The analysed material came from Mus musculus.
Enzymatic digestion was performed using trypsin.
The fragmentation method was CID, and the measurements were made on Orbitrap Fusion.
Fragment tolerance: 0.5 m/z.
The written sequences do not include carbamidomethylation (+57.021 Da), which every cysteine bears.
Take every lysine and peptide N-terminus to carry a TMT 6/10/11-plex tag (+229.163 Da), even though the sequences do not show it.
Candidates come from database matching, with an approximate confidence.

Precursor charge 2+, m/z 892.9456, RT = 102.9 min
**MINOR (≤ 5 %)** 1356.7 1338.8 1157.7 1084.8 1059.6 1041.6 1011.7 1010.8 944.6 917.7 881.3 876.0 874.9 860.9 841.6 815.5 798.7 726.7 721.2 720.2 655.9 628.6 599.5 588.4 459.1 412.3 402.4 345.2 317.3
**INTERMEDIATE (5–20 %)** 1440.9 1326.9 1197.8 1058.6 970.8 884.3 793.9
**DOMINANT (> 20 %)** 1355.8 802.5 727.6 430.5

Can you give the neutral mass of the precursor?
1783.877 Da, from (m/z − 1.00728) × 2.

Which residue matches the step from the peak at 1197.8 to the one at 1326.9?
A difference of 129.1 is observed; it matches glutamate (E), residue mass 129.0.

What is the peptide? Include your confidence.
SIPTVNENLENYY
Reliability: 0.99

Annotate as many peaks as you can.
345.2 → y2
588.4 → y4
815.5 → y6
944.6 → y7
1058.6 → y8
1157.7 → y9
1355.8 → y11
317.3 → b1
430.5 → b2
628.6 → b4
727.6 → b5
841.6 → b6
970.8 → b7
1084.8 → b8
1197.8 → b9
1326.9 → b10
1440.9 → b11
1041.6 → y8-NH3
1338.8 → y11-NH3
412.3 → b2-H2O
402.4 → a2
884.3 → parent-H2O^2
1059.6 → y8 isotope
1356.7 → y11 isotope

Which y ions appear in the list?
y2, y4, y6, y7, y8, y9 and y11.

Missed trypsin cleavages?
None were missed.

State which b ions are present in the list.
b1, b2, b4, b5, b6, b7, b8, b9, b10 and b11.

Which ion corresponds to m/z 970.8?
It is b7 at m/z 970.8: the first 7 residues (SIPTVNE), charge 1+.